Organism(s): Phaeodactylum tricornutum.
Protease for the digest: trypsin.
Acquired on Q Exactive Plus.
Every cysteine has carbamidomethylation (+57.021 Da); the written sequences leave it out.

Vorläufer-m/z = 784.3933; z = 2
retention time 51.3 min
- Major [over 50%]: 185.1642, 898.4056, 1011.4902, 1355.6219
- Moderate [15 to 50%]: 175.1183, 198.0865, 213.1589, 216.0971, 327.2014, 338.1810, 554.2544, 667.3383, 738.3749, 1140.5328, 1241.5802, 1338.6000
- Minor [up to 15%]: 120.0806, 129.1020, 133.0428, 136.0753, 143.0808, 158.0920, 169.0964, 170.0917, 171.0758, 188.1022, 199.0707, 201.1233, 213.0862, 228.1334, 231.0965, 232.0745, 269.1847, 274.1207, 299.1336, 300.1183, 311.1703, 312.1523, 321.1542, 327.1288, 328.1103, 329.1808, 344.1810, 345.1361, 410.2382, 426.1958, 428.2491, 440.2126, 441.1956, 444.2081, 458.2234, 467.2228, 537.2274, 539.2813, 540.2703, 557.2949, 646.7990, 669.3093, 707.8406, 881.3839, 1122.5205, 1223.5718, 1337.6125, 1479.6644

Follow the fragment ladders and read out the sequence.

Precursor: m/z 784.3933; charge: 2+; neutral mass: 1566.772 Da.

y series, C-terminal end first, starting from the mass of water plus a proton (19.018):
y1 175.1183: +156.1005 = R
y2 338.1810: +163.0627 = Y
y3 467.2228: +129.0418 = E
y4 554.2544: +87.0316 = S
y5 667.3383: +113.0839 = L/I
y6 738.3749: +71.0366 = A
y7 898.4056: +160.0307 = C(+57.02)
y8 1011.4902: +113.0846 = L/I
y9 1140.5328: +129.0426 = E
y10 1241.5802: +101.0474 = T
y11 1355.6219: +114.0417 = N
From the last y ion up to MH+: 212.16 = possibly L/I + V (order not shown)

b-ion ladder, read starting at the N-terminus, from a single proton (1.007):
b2 213.1589: +212.1516 = possibly L/I + V (order not shown)
b3 327.2014: +114.0425 = N
b4 428.2491: +101.0477 = T
b5 557.2949: +129.0458 = E

From these steps alone: [212.1516 Da]NTELCALSEYR. I and L are not distinguished.

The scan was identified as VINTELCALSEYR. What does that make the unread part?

The gap of 212.1516 is VI, calculated 212.152.
The whole peptide comes to 1566.771 Da, against 1566.772 measured.

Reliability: confident
Peak labels:
133.0428 → C(cam) immonium
136.0753 → Y immonium
158.0920 → y(1)-NH3+
175.1183 → y(1)+
185.1642 → a(2)+
188.1022 → internal NT-CO
198.0865 → internal NT-H2O
201.1233 → internal LS
213.0862 → internal TE-H2O
213.1589 → b(2)+
216.0971 → internal NT
228.1334 → internal IN
231.0965 → internal TE
232.0745 → internal CA
274.1207 → internal LC
311.1703 → internal INT-H2O
321.1542 → y(2)-NH3+
327.2014 → b(3)+
329.1808 → internal INT
338.1810 → y(2)+
344.1810 → internal TEL
410.2382 → b(4)-H2O+
428.2491 → b(4)+
441.1956 → y(7)-NH3++
458.2234 → internal INTE
467.2228 → y(3)+
537.2274 → y(4)-NH3+
539.2813 → b(5)-H2O+
554.2544 → y(4)+
557.2949 → b(5)+
667.3383 → y(5)+
669.3093 → y(11)-H2O++
738.3749 → y(6)+
881.3839 → y(7)-NH3+
898.4056 → y(7)+
1011.4902 → y(8)+
1122.5205 → y(9)-H2O+
1140.5328 → y(9)+
1223.5718 → y(10)-H2O+
1241.5802 → y(10)+
1337.6125 → y(11)-H2O+
1338.6000 → y(11)-NH3+
1355.6219 → y(11)+